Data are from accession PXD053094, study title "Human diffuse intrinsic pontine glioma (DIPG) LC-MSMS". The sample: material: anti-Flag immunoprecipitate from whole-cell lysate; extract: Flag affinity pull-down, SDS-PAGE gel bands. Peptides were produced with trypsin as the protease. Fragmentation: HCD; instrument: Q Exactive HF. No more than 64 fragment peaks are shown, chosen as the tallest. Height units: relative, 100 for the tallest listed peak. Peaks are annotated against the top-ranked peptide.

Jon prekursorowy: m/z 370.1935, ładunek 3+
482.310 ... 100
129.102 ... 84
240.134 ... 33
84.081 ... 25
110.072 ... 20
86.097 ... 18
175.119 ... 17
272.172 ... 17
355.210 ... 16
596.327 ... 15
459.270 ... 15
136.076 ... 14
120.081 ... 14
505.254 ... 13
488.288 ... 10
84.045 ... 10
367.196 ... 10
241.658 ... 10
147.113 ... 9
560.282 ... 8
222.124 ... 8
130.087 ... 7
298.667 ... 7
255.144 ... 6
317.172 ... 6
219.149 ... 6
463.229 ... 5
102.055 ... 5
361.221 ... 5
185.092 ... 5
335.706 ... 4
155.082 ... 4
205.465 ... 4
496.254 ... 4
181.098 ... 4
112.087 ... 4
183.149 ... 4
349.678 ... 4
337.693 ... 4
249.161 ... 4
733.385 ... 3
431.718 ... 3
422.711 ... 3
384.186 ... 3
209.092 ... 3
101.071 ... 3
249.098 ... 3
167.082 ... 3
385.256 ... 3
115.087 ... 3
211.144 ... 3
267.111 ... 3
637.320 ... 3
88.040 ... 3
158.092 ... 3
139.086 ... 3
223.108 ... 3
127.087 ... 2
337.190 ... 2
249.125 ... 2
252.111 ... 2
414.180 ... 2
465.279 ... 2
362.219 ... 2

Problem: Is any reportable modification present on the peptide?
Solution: No reportable modification.

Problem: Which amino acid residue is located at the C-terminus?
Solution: R, that is, arginine.

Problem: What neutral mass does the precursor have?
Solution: 1107.559 Da, calculated as (m/z − 1.00728) × 3.

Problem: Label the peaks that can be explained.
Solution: y1 175.119, y4 459.270, y5 596.327, y5^2 298.667, y6 733.385, y6^2 367.196, y7^2 431.718, y8^2 505.254, y1-NH3 158.092, y7-H2O^2 422.711, a2 219.149, internal-FEH 414.180, Imm-E-H2O 84.045, Imm-Q 101.071, Imm-E 102.055, Imm-H 110.072, Imm-R-NH3 112.087, Imm-F 120.081

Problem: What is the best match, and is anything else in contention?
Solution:
1. VFEHHGQVR [0.99]

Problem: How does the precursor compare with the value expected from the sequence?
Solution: With a calculated m/z of 370.1931, the error comes to +1.2 ppm.